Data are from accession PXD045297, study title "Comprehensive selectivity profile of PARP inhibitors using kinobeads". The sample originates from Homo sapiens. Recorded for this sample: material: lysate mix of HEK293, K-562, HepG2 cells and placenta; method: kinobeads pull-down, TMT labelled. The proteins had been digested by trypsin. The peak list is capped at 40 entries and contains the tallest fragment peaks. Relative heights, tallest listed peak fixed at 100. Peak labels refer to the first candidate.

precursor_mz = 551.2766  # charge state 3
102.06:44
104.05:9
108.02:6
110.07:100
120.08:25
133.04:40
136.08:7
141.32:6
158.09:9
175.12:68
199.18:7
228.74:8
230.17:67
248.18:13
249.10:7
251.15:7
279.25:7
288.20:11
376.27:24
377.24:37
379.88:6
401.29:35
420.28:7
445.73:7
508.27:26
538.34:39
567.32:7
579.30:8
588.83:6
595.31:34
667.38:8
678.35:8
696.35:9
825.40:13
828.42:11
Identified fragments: 102.06 E immonium; 104.05 M immonium; 110.07 H immonium; 120.08 F immonium; 133.04 C(cam) immonium; 158.09 y1-NH3; 175.12 y1; 230.17 intact tag; 251.15 internal HL; 288.20 y2; 377.24 b1; 401.29 y3; 508.27 b2; 538.34 y4; 567.32 a3; 595.31 b3; 667.38 y5; 678.35 b4-H2O; 696.35 b4; 825.40 b5
Hits:
* [TMT6plex]-FMSTEC[Carbamidomethyl]EHLIR - 99%
PTMs: a TMT 6/10/11-plex tag on the N-terminus and carbamidomethylation on C6; Monoisotopic mass: 1650.8061 Da; Precursor error: +1.1 ppm; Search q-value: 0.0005; Protein: Serine/threonine-protein kinase SIK3 (SIK3, Q9Y2K2); Species: Homo sapiens; Peptide ends: one end was not made by the enzyme; Order taken from the database: none